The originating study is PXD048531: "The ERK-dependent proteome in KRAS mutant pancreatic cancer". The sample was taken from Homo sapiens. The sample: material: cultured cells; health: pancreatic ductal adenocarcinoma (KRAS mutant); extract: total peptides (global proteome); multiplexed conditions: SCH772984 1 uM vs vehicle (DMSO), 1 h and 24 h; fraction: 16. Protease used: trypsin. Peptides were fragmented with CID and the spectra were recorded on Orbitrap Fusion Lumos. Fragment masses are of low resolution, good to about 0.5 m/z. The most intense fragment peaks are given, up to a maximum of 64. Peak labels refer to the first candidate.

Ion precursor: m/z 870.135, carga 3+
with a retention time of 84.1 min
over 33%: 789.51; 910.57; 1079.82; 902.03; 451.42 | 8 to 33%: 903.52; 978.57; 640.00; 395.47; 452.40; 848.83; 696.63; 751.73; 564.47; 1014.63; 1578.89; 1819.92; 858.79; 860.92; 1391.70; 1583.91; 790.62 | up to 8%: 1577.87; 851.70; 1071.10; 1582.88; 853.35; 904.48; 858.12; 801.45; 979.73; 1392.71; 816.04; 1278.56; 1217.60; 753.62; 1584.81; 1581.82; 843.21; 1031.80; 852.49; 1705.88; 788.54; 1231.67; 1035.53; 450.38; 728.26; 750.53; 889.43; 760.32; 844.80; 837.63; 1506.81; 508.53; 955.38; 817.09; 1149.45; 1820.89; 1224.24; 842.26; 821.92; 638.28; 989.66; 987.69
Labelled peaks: 451.42: y1 | 564.47: y2 | 789.51: y4 | 395.47: y4++ | 903.52: y5 | 1031.80: y6 | 1217.60: y8 | 816.04: y12++ | 638.28: b3 | 751.73: b4 | 978.57: b6 | 1035.53: b7 | 1149.45: b8 | 1278.56: b9 | 640.00: b9++ | 1391.70: b10 | 696.63: b10++ | 1506.81: b11 | 1577.87: b12 | 1705.88: b13 | 1819.92: b14 | 910.57: b14++ | 1079.82: b17++ | 790.62: y4 isotope | 904.48: y5 isotope | 979.73: b6 isotope | 1392.71: b10 isotope | 1820.89: b14 isotope
Top candidate: [+304.2071]-DM[+15.9949]ALNIGNEIDAQNPQIK[+304.2071]
How sure: 99%
Other candidates: -
Mods: a TMTpro tag on the N-terminus, oxidation on M2 and a TMTpro tag on K18
Elemental formula: C99[13C]14H188N26[15N]4O37S
Theoretical neutral mass: 2607.3823 Da
Intensity explained: 66%
Residues whose order the peaks leave open: D1-A3, N5-I6, P15-Q16